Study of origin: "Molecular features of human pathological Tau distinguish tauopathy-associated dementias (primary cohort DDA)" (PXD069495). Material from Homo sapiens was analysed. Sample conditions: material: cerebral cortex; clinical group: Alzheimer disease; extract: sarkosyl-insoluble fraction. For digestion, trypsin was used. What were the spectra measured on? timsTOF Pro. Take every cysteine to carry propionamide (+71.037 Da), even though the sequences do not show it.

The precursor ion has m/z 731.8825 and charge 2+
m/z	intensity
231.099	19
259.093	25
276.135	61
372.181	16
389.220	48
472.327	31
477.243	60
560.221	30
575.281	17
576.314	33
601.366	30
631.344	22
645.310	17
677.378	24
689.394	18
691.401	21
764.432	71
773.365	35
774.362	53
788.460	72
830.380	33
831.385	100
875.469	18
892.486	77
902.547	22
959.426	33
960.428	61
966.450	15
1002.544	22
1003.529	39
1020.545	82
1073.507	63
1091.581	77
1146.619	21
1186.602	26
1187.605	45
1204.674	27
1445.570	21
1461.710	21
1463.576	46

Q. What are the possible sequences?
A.
1. EELAQQYEAILR (confidence 0.99)

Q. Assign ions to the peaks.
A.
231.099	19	a2+
259.093	25	b2+
276.135	61	unassigned
372.181	16	b3+
389.220	48	unassigned
472.327	31	y4+
477.243	60	unassigned
560.221	30	unassigned
575.281	17	unassigned
576.314	33	unassigned
601.366	30	y5+
631.344	22	unassigned
645.310	17	unassigned
677.378	24	unassigned
689.394	18	unassigned
691.401	21	unassigned
764.432	71	y6+
773.365	35	unassigned
774.362	53	unassigned
788.460	72	unassigned
830.380	33	unassigned
831.385	100	unassigned
875.469	18	y7-NH3+
892.486	77	y7+
902.547	22	unassigned
959.426	33	unassigned
960.428	61	unassigned
966.450	15	unassigned
1002.544	22	y8-H2O+
1003.529	39	y8-NH3+
1020.545	82	y8+
1073.507	63	unassigned
1091.581	77	y9+
1146.619	21	unassigned
1186.602	26	unassigned
1187.605	45	unassigned
1204.674	27	y10+
1445.570	21	unassigned
1461.710	21	unassigned
1463.576	46	unassigned

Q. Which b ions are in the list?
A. b2 and b3.

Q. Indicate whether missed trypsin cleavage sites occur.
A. There are none.

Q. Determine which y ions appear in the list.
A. y4, y5, y6, y7, y8, y9 and y10.